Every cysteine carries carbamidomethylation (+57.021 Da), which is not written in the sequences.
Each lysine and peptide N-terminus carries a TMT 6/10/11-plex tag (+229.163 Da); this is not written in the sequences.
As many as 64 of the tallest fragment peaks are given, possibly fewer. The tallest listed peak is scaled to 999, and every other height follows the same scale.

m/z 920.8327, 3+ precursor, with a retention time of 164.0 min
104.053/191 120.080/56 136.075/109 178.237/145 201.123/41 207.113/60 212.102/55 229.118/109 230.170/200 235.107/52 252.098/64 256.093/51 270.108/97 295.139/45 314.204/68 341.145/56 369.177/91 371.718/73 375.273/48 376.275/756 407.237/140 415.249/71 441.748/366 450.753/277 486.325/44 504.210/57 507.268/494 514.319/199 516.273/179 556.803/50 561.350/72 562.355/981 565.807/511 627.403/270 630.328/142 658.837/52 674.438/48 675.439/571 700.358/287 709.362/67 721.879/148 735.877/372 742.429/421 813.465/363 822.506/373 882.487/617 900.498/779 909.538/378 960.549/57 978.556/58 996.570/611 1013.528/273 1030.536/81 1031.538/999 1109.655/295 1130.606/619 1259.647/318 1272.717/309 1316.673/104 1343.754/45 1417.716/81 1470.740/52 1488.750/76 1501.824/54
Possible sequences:
  GQVIDASMVEGTAYLSSFLWK: 0.90
PTMs: only the fixed ones; Precursor mass error: +5.5 ppm; Matched intensity: 72%; Cleavages seen: 19 of 20; Protein: Alpha-methylacyl-CoA racemase (SLC45A2, A0ABI7Y157); Protein positions: 177-197; Taxon: Felis catus; Precursor neutral mass: 2759.476 Da
Annotation: 1031.538 (b8) | 562.355 (y2) | 900.498 (b7) | 376.275 (y1) | 1130.606 (b9) | 882.487 (b7-H2O) | 996.570 (y6) | 675.439 (y3) | 742.429 (b5) | 909.538 (y5) | 822.506 (y4) | 813.465 (b6) | 1259.647 (b10) | 1272.717 (y8) | 1109.655 (y7) | 1013.528 (b8-H2O) | 627.403 (b4) | 230.170 (intact tag) | 514.319 (b3) | 104.053 (imm. M) | 229.118 (int. ID) | 136.075 (imm. Y) | 1316.673 (b11) | 1417.716 (b12) | 1488.750 (b13) | 415.249 (b2) | 207.113 (int. AY-CO) | 978.556 (y6-H2O) | 120.080 (imm. F) | 1501.824 (y11) | 235.107 (int. AY) | 1470.740 (b13-H2O) | 1343.754 (y9) | 486.325 (a3) | 201.123 (int. LS)

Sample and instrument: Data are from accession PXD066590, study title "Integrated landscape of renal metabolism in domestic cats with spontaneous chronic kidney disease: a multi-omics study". Taxon: Felis catus. Protein cleavage by trypsin. What were the spectra measured on? Orbitrap Fusion Lumos.